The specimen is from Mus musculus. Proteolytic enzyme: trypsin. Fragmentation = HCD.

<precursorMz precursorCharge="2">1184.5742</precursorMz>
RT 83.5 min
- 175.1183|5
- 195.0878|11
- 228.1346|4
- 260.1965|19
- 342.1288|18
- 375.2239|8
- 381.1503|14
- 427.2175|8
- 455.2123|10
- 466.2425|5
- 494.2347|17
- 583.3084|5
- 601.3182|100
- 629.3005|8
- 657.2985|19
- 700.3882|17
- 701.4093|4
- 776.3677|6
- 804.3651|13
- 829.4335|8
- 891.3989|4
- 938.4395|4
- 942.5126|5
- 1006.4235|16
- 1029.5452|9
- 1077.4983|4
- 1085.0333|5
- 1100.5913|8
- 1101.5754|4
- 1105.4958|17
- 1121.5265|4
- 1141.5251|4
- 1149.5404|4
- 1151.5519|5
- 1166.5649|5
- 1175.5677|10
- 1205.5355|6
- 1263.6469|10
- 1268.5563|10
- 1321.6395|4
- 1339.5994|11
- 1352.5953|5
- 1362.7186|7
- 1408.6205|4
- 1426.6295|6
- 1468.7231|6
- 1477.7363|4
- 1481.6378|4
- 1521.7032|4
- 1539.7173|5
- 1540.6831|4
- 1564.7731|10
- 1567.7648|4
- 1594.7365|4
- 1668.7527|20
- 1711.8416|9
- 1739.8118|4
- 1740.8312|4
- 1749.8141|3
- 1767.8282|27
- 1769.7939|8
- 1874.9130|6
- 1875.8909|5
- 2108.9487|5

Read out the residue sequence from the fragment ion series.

Neutral precursor mass: 2367.134 Da, from m/z 1184.5742 at charge 2+.

y ions, from the C-terminus, starting at water plus a proton (19.018):
y2 260.1965: +241.1787 = a gap that may be K + L/I (this step gives no order)
y3 375.2239: +115.0274 = D
y5 601.3182: +226.0943 = a gap that may be E + P (this step gives no order)
y6 700.3882: +99.0700 = V
y7 829.4335: +129.0453 = E
y8 942.5126: +113.0791 = L/I
y9 1029.5452: +87.0326 = S
y10 1100.5913: +71.0461 = A
y11 1263.6469: +163.0556 = Y
y12 1362.7186: +99.0717 = V
y13 1477.7363: +115.0177 = D
y14 1564.7731: +87.0368 = S
y15 1711.8416: +147.0685 = F
y16 1874.9130: +163.0714 = Y
Gap between the last y ion and the whole peptide (MH+): 493.23 = a gap that this step does not resolve

b series | from N-terminus | start H+ (1.007):
b2 195.0878: +194.0805 = a gap that may be G + H (this step gives no order)
b(n) 381.1503: +186.0625 = a gap that may be W, or A + D, or E + G (this step gives no order)
b(n) 494.2347: +113.0844 = L/I
b(n) 657.2985: +163.0638 = Y
b(n) 804.3651: +147.0666 = F
b(n) 891.3989: +87.0338 = S
b(n) 1006.4235: +115.0246 = D
b(n) 1105.4958: +99.0723 = V
b(n) 1268.5563: +163.0605 = Y
b(n) 1339.5994: +71.0431 = A
b(n) 1426.6295: +87.0301 = S
b(n) 1539.7173: +113.0878 = L/I
b(n) 1668.7527: +129.0354 = E
b(n) 1767.8282: +99.0755 = V
b(n) 2108.9487: +341.1205 = a gap that this step does not resolve
Going from the last b ion to the whole peptide (MH+ minus water): 241.18 = a gap that may be K + L/I (this step gives no order)

Partial sequence: [194.0805][186.0625]LYFSDVYASLEV[226.0943]D[241.1787]. Each L may be isoleucine.

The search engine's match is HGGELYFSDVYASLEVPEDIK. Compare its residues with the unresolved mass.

HG accounts for the 194.0805 gap (calc. 194.080).
GE accounts for the 186.0625 gap (calc. 186.064).
PE accounts for the 226.0943 gap (calc. 226.095).
IK accounts for the 241.1787 gap (calc. 241.179).
Calculated mass 2367.127 Da; observed 2367.134 Da.

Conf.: 0.99
Assigned peaks: 260.20 y2 +IK | 375.22 y3 +D | 601.32 y5 +PE | 700.39 y6 +V | 829.43 y7 +E | 942.51 y8 +L | 1029.55 y9 +S | 1100.59 y10 +A | 1263.65 y11 +Y | 1362.72 y12 +V | 1477.74 y13 +D | 1564.77 y14 +S | 1711.84 y15 +F | 1874.91 y16 +Y | 195.09 b2 +HG | 381.15 b4 +GE | 494.23 b5 +L | 657.30 b6 +Y | 804.37 b7 +F | 891.40 b8 +S | 1006.42 b9 +D | 1105.50 b10 +V | 1268.56 b11 +Y | 1339.60 b12 +A | 1426.63 b13 +S | 1539.72 b14 +L | 1668.75 b15 +E | 1767.83 b16 +V | 2108.95 b19 +PED | 583.31 y5-H2O | 1408.62 b13-H2O | 1521.70 b14-H2O | 1749.81 b16-H2O | 466.24 a5 | 629.30 a6 | 776.37 a7 | 1077.50 a10 | 1175.57 precursor-H2O²⁺ | 342.13 int(PED) | 455.21 int(EVPE)